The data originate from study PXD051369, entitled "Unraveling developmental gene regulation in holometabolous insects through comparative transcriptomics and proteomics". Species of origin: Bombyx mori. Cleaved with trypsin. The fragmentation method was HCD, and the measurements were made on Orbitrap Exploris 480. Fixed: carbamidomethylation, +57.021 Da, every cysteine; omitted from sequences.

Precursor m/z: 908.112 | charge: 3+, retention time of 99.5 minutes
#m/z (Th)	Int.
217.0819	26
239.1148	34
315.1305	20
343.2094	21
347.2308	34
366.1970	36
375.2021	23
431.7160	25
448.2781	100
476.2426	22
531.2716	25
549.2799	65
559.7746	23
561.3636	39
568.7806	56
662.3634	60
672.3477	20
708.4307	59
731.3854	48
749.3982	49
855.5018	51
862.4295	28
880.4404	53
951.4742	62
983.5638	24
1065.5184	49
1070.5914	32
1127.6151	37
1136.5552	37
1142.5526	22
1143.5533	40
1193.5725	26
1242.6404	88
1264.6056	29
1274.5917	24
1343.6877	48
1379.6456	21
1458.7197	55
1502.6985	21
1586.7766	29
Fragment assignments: 347.2308 y3; 448.2781 y4; 561.3636 y5; 708.4307 y6; 855.5018 y7; 983.5638 y8; 1070.5914 y9; 1127.6151 y10; 1242.6404 y11; 1343.6877 y12; 672.3477 y12^2; 1458.7197 y13; 1586.7766 y15; 239.1148 b2; 549.2799 b6; 662.3634 b7; 749.3982 b8; 375.2021 b8^2; 880.4404 b9; 951.4742 b10; 476.2426 b10^2; 1065.5184 b11; 1136.5552 b12; 568.7806 b12^2; 1193.5725 b13; 1264.6056 b14; 1379.6456 b15; 531.2716 b6-18; 731.3854 b8-18; 366.1970 b8-18^2; 862.4295 b9-18; 431.7160 b9-18^2; 559.7746 b12-18^2; 217.0819 int DT; 315.1305 int AGAD
Peptide matches:
  HTGPGVLSMANAGADTN(+0.98)GSQFFITTVK (very strong, 99%)
PTMs: deamidation on N17
Share of listed intensity explained: 92%
Cleavages seen: 20 of 26
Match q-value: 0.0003
Source protein: Peptidyl-prolyl cis-trans isomerase (Q5CCL3)
Neutral mass: 2721.314 Da